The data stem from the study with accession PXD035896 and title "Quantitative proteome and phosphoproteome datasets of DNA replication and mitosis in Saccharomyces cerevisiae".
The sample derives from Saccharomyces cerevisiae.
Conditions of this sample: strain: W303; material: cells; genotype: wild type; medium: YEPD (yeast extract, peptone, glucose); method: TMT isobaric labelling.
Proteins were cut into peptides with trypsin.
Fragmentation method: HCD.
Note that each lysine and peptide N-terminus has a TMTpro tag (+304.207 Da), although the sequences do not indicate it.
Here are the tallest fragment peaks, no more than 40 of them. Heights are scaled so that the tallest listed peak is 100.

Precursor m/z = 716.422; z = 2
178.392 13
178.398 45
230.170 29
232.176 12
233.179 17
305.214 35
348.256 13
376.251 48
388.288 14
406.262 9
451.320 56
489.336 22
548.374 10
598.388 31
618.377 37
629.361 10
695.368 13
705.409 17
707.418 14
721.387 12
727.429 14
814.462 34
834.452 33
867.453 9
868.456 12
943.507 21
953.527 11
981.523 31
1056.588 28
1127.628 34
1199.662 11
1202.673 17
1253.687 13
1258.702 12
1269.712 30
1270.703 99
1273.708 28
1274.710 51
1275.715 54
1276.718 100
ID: ALESEFK (confidence 99%)
PTMs: only the fixed ones
Elemental formula: C53[13C]14H108N10[15N]4O19
Monoisotopic mass: 1430.8266 Da
Intensity explained: 41%
Bond coverage: 6 of 6
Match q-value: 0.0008
Source protein: Serine hydroxymethyltransferase, cytosolic (SHM2, P37291)
Protein positions: 328-334
Organism: Saccharomyces cerevisiae
Measured neutral mass: 1430.829 Da
Fragment assignments:
* 451.320 = y1
* 376.251 = b1
* 618.377 = b3
* 305.214 = tag ion
* 814.462 = y4
* 834.452 = b5
* 981.523 = b6
* 598.388 = y2
* 1056.588 = y6
* 489.336 = b2
* 943.507 = y5
* 705.409 = b4
* 707.418 = p-H2O++
* 727.429 = y3
* 348.256 = a1
* 953.527 = a6